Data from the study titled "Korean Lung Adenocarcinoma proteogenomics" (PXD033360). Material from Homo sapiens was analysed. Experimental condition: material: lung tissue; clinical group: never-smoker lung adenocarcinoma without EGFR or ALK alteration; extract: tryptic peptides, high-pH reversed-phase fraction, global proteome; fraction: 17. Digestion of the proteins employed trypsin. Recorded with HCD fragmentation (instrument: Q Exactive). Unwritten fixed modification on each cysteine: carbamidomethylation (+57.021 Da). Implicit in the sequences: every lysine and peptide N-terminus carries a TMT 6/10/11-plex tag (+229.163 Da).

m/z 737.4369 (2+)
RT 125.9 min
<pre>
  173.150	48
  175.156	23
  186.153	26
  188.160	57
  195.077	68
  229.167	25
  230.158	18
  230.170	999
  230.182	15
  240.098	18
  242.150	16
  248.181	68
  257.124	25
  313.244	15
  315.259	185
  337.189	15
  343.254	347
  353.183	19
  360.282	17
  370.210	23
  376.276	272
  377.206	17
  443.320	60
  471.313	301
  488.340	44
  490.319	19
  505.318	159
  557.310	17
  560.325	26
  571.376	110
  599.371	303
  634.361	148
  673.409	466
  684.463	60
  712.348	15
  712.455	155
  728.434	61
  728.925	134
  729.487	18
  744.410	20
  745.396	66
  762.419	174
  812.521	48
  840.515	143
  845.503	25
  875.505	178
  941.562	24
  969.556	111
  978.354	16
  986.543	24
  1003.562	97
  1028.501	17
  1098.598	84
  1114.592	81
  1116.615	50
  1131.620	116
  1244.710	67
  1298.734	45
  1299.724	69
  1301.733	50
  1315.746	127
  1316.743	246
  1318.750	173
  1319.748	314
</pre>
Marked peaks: 230.170 = intact tag, 343.254 = b1, 599.371 = b3, 471.313 = b2, 376.276 = y1, 315.259 = a1, 875.505 = y5, 762.419 = y4, 505.318 = y2, 712.455 = b4, 634.361 = y3, 840.515 = b5, 728.925 = parent-NH3^2, 1131.620 = y7, 969.556 = b6, 571.376 = a3, 1003.562 = y6, 1098.598 = b7, 1114.592 = y7-NH3, 745.396 = y4-NH3, 728.434 = parent-H2O^2, 684.463 = a4, 443.320 = a2, 812.521 = a5, 257.124 = QQ internal, 986.543 = y6-NH3, 941.562 = a6, 370.210 = QQL internal, 744.410 = y4-H2O, 557.310 = y7-H2O^2, 242.150 = QL internal
Interpretation: LQQLQEEK (99%)
Theoretical neutral mass: 1472.8604 Da | Backbone bonds with an ion: 7 of 7 | Residues whose order the peaks leave open: none